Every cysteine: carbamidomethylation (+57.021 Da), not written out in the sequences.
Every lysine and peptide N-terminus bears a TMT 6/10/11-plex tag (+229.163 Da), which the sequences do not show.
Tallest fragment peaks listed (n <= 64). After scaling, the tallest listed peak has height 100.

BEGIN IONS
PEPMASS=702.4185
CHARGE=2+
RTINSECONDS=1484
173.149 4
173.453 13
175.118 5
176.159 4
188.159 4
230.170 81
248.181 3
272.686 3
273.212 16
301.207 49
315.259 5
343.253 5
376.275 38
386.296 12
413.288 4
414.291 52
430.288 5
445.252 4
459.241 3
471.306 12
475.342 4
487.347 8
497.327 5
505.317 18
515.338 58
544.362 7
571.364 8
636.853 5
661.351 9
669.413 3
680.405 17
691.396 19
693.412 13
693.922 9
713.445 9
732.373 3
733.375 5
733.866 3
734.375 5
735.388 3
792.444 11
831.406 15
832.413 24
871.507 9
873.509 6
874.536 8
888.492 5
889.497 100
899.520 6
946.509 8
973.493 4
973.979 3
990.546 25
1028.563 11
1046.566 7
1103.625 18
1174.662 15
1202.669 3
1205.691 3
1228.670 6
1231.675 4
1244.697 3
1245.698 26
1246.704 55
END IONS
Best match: ALTPTWEK
ID confidence: almost certain
Not ruled out: none
Matched intensity: 61%
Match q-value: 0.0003
Source protein: Protein disulfide-isomerase 2-3 (PDIL2-3, O48773)
Location: 65-72
Observed mass: 1402.822 Da
Residues the ladder does not order: none
Assigned peaks: y5 at 889.497 | tag ion at 230.170 | b3 at 515.338 | b2 at 414.291 | b1 at 301.207 | y1 at 376.275 | y6 at 990.546 | y3 at 691.396 | y2 at 505.317 | y7 at 1103.625 | a1 at 273.212 | precursor-H2O 2+ at 693.412 | a2 at 386.296 | y4 at 792.444 | b7 at 1028.563 | b5 at 713.445 | a3 at 487.347 | b6 at 899.520 | b3-H2O at 497.327 | y5 2+ at 445.252

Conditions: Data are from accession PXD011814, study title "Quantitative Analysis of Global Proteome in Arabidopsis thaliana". Origin (species): Arabidopsis thaliana. Recorded for this sample: material: seedling. Protein cleavage by trypsin. Peptides were fragmented with HCD and the spectra were recorded on Q Exactive.